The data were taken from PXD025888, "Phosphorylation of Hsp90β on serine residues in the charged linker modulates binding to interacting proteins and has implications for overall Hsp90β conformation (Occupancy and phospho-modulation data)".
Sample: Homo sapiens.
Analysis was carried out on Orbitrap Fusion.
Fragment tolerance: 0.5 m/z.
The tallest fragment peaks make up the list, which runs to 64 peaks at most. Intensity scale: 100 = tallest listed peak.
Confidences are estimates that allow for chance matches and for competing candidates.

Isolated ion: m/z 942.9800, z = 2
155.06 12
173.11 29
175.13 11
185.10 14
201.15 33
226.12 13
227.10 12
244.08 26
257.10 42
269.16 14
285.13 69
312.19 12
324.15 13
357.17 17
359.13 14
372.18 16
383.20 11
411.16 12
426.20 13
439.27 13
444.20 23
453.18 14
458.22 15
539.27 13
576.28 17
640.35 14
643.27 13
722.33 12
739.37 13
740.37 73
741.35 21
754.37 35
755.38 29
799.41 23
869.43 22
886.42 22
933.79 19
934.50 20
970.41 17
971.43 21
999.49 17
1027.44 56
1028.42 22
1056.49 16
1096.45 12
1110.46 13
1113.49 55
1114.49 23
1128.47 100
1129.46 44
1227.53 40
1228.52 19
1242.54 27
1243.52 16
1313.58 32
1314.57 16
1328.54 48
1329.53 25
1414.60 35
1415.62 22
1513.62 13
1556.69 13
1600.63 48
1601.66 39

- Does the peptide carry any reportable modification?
  Yes, it is modified: a heavy SILAC label on R18.

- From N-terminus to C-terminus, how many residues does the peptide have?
  Residue count: 18.

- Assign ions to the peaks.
  * 1128.47 = y11
* 740.37 = y7
* 1027.44 = y10
* 1328.54 = y13
* 1129.46 = y11 13C
* 1227.53 = y12
* 201.15 = b2
* 173.11 = a2
* 1242.54 = b12
* 1329.53 = y13 13C
* 444.20 = b4
* 1028.42 = y10 13C
* 869.43 = y8
* 741.35 = y7 13C
* 933.79 = precursor-18(2+)
* 1228.52 = y12 13C
* 999.49 = b10-17
* 970.41 = y9
* 1243.52 = b12 13C
* 458.22 = y4
* 640.35 = b6-18
* 185.10 = y1
* 359.13 = y3
* 1556.69 = y15
* 539.27 = b5-18
* 1110.46 = y11-18
* 643.27 = y6
* 739.37 = b7-18
* 426.20 = b4-18
* 312.19 = b3-17
* 722.33 = y7-18

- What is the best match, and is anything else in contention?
  SIQDLTVTGTEPGQVSSR[Label:13C(6)15N(4)] [99%]